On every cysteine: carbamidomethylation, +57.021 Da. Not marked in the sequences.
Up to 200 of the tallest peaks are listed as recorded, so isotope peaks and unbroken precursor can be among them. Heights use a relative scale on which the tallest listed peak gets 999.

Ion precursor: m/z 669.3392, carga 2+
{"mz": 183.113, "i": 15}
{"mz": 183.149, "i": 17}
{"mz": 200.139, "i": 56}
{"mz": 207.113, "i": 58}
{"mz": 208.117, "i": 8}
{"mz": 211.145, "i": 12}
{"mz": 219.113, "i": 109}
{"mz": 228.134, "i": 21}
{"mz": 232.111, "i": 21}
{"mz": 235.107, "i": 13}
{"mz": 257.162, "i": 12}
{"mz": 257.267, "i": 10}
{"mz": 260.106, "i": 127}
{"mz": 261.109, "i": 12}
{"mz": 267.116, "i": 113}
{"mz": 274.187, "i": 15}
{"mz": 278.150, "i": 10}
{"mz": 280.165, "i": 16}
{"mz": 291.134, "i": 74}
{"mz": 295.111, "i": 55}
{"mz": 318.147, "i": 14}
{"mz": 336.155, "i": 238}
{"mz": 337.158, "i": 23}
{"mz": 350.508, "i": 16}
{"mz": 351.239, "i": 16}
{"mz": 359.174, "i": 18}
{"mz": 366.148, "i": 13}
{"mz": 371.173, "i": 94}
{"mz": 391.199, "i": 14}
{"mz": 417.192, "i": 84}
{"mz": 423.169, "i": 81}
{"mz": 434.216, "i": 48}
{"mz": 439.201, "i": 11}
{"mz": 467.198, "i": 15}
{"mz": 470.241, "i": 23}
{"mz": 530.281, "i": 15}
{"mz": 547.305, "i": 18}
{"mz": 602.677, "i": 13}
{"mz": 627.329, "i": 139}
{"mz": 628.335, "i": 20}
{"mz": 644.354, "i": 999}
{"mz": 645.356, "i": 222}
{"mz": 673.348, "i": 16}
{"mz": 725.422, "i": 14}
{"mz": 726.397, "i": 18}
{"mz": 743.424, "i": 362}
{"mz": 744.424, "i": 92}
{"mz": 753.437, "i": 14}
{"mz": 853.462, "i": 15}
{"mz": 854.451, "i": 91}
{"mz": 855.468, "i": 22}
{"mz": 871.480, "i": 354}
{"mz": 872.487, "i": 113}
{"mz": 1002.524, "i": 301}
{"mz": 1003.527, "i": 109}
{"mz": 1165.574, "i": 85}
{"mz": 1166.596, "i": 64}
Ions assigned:
* 274.187 = y2
* 434.216 = y3
* 547.305 = y4
* 644.354 = y5
* 743.424 = y6
* 871.480 = y7
* 1002.524 = y8
* 1165.574 = y9
* 336.155 = b3
* 467.198 = b4
* 257.162 = y2-NH3
* 417.192 = y3-NH3
* 530.281 = y4-NH3
* 627.329 = y5-NH3
* 726.397 = y6-NH3
* 854.451 = y7-NH3
* 318.147 = b3-H2O
* 439.201 = a4
* 183.149 = int(PL-CO)
* 200.139 = int(QV-CO)
* 207.113 = int(AY-CO)
* 211.145 = int(PL)
* 228.134 = int(QV)
* 232.111 = int(MQ-CO)
* 235.107 = int(AY)
* 260.106 = int(MQ)
* 267.116 = int(YM-CO)
* 295.111 = int(YM)
* 359.174 = int(MQV)
* 366.148 = int(AYM)
* 371.173 = int(PLC)
* 423.169 = int(YMQ)
* 470.241 = int(VPLC)
* 208.117 = int(AY-CO) isotope
* 261.109 = int(MQ) isotope
* 337.158 = b3 isotope
* 628.335 = y5-NH3 isotope
* 645.356 = y5 isotope
* 744.424 = y6 isotope
* 872.487 = y7 isotope
* 1003.527 = y8 isotope
Suggested sequence: TAYMQVPLCVR
ID confidence: very strong
Modified residues: only the fixed ones
Calculated mass: 1336.6632 Da
Matched intensity: 90%
Backbone bonds with an ion: 8 of 10
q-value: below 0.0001
Protein: Uncharacterized protein (LMXM_14_0260, E9APL9)
Species: Leishmania mexicana
Residues whose order the peaks leave open: T1-A2, V10-R11

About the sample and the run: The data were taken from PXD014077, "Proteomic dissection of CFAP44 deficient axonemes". Sample: Leishmania mexicana MHOM/GT/2001/U1103. Sample details: strain: MHOM/GT/2001/U1103 Cas9 T7; material: flagellar skeletons (axonemes) of promastigotes; genotype: parental (Cas9 T7); extract: detergent- and salt-insoluble flagellar skeleton fraction. The peptides result from digestion with trypsin. Acquisition: HCD on Q Exactive.